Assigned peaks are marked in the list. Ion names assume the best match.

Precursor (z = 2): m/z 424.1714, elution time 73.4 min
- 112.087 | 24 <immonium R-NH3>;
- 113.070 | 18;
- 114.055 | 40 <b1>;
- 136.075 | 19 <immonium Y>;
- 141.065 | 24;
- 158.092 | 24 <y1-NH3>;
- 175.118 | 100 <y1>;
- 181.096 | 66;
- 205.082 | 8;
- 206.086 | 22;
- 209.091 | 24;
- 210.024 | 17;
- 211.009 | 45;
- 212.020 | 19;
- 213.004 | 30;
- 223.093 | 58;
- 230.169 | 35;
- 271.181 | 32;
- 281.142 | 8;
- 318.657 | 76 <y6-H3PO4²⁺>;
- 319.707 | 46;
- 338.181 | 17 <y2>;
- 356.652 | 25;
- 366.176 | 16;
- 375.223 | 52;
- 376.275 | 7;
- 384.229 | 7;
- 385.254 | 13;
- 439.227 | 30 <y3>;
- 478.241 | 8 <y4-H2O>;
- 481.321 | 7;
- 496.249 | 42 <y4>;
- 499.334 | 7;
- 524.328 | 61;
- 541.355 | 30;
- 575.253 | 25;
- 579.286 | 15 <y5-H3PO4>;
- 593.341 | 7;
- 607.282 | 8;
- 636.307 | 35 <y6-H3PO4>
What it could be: {"[+42.0106]-AGT[+79.9663]GTYR": "high"}
Modifications: acetylation on the N-terminus and phosphorylation on T3; Molecular formula: C32H51N10O15P; Precursor error: +1.1 ppm; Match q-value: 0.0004; Protein match: Uncharacterized protein (CHLRE_17g724400v5, A8J6L0); Species: Chlamydomonas reinhardtii; Neutral mass: 846.328 Da; Order not shown by the fragments: G2-T3

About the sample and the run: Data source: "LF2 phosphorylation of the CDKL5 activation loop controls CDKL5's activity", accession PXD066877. This one is from Chlamydomonas reinhardtii. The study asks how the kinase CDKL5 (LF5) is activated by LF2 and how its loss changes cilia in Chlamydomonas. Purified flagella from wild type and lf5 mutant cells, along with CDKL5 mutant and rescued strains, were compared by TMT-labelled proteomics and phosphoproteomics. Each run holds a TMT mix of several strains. Recorded for this sample: method: TMT 6-plex, Q Exactive Plus. Digestion was done with trypsin. Peptides were fragmented with HCD.